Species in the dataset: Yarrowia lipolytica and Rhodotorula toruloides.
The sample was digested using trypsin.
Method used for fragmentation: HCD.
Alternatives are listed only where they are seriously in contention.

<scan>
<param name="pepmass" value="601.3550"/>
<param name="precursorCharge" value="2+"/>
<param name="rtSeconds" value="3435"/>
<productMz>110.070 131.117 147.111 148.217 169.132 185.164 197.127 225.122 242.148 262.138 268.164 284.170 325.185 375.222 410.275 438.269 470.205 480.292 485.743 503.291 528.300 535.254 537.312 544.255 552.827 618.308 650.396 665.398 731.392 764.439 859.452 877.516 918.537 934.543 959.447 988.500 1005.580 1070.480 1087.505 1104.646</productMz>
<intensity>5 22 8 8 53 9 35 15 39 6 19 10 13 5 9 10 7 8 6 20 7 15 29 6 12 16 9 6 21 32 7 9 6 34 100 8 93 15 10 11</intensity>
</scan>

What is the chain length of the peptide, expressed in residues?
It contains 12 residues.

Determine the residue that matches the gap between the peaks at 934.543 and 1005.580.
With a residue mass of 71.037, alanine (A) matches the gap of 71.037.

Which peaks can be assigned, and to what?
m/z 147.11: y1 +K
m/z 284.17: y2 +H
m/z 480.29: y4 +PV
m/z 537.31: y5 +G
m/z 650.40: y6 +I
m/z 764.44: y7 +N
m/z 877.52: y8 +I
m/z 934.54: y9 +G
m/z 1005.58: y10 +A
m/z 503.29: y10^2
m/z 1104.65: y11 +V
m/z 552.83: y11^2
m/z 197.13: b2 +PV
m/z 268.16: b3 +A
m/z 325.19: b4 +G
m/z 438.27: b5 +I
m/z 665.40: b7 +NI
m/z 918.54: b10 +GPV
m/z 528.30: b11^2 +H
m/z 169.13: a2
m/z 410.28: a5
m/z 242.15: internal-AGI
m/z 110.07: H immonium

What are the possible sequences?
{"PVAGINIGPVHK": 0.99}

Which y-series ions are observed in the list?
y1, y2, y4, y5, y6, y7, y8, y9, y10 and y11.

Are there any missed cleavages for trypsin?
Zero.

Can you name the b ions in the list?
b2, b3, b4, b5, b7, b10 and b11.

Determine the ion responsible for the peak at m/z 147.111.
The ion observed at m/z 147.111 is y1. It represents the last residue (K), charge 1+.